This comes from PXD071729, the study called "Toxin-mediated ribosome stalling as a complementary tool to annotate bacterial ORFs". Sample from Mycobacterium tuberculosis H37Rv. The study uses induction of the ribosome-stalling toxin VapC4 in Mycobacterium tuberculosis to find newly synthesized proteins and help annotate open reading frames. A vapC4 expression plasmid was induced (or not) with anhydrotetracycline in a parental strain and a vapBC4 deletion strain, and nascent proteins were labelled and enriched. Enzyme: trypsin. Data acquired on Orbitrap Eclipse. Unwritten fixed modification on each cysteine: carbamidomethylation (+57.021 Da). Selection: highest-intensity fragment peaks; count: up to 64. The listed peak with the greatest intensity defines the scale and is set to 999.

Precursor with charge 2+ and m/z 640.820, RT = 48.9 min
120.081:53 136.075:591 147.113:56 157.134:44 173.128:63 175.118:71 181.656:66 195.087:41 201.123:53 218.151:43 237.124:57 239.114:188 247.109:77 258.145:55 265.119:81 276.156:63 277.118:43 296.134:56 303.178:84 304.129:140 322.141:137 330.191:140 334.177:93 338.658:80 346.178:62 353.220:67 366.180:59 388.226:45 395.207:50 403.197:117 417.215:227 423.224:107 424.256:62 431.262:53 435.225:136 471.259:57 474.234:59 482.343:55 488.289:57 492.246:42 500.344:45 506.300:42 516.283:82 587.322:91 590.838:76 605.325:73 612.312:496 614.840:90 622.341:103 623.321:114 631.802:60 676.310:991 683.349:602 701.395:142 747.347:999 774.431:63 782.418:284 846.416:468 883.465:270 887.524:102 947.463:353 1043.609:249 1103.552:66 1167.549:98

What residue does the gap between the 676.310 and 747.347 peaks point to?
The interval measures 71.037 and matches alanine (A), residue mass 71.037.

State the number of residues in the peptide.
The peptide is 11 residues long.

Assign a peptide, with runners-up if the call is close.
LGYTVAPM[+15.9949]EQR, probability 0.99

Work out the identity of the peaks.
y_1 175.118, y_2 303.178, y_5 676.310, y_5²⁺ 338.658, y_6 747.347, y_7 846.416, y_8 947.463, y_8²⁺ 474.234, y_10 1167.549, b_3 334.177, b_4 435.225, b_6 605.325, y_5-CH4SO 612.312, y_6-CH4SO 683.349, y_7-CH4SO 782.418, y_8-CH4SO 883.465, y_10-CH4SO 1103.552, b_4-H2O 417.215, b_5-H2O 516.283, b_6-H2O 587.322, internal-TV-CO 173.128, internal-TV 201.123, internal-YT-CO 237.124, internal-YT-H2O 247.109, internal-YT 265.119, internal-GYT-H2O 304.129, internal-GYT 322.141, imm Y 136.075
Looks chimeric with: THGVILTEAAAAK [z=2] - y_1 147.113, y_2 218.151, b_2 239.114, b_3 296.134, b_4 395.207, y_5 431.262, y_9 887.524, y_11 1043.609